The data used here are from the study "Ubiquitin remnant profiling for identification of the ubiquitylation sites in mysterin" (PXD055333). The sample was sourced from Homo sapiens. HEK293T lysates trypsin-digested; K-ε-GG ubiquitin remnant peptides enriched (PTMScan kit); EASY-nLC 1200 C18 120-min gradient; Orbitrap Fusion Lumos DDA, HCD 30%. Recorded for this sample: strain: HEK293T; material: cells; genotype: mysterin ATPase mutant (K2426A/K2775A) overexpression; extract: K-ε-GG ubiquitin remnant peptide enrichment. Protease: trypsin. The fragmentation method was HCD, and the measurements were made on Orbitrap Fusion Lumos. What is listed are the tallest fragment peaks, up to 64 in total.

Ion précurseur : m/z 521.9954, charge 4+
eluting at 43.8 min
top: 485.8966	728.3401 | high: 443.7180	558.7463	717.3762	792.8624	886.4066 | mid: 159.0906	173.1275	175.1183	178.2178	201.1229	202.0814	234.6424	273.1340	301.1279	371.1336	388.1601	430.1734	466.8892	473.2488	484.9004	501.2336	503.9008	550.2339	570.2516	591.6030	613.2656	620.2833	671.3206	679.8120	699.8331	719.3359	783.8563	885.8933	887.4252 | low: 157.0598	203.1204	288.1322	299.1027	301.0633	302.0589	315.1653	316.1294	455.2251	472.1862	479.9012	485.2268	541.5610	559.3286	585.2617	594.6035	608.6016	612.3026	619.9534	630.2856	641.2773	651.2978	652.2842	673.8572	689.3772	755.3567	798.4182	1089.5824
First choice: LSNWEPK[GG]DDAMSEHRR (very high, 99%)
Modified residues: a diglycine remnant of ubiquitin on K7
Precursor error: +1.5 ppm
Explained intensity: 68%
Bond coverage: 10 of 15
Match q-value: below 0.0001
From protein: Baculoviral IAP repeat-containing protein 2 (BIRC2, Q13490)
Protein's organism: Homo sapiens
Measured neutral mass: 2083.952 Da
Annotation:
mz,ion
159.0906,imm W
173.1275,a2
175.1183,y1
201.1229,b2
202.0814,int. SN
234.6424,y3++
273.1340,int. NW-CO
288.1322,int. WE-CO
301.1279,int. NW
315.1653,b3
316.1294,int. WE
388.1601,int. SNW
430.1734,int. NWE
443.7180,y7++
455.2251,int. PK[GG]D
485.8966,y11+++
501.2336,y8++
550.2339,y9-NH3++
558.7463,y9++
570.2516,int. PK[GG]DD
613.2656,b5-NH3
630.2856,b5
679.8120,y10++
719.3359,y11-H2O++
728.3401,y11++
783.8563,y12-H2O++
792.8624,y12++
885.8933,y13++